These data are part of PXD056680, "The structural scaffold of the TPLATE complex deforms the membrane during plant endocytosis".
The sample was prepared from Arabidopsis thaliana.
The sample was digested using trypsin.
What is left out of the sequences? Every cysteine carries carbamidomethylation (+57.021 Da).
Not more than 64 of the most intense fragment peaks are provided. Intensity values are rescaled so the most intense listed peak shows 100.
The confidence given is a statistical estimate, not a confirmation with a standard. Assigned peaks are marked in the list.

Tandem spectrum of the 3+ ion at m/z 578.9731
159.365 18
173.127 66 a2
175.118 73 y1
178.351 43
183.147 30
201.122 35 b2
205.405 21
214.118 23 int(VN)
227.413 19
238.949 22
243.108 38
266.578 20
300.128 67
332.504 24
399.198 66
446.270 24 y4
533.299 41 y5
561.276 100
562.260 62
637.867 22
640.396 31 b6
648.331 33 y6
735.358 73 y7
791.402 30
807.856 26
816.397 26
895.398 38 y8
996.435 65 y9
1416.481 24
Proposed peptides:
* SIVNLLVTCSDSASIR (0.99)
Mass error: -0.4 ppm
Share of listed intensity explained: 43%
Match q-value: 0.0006
Neutral mass: 1733.897 Da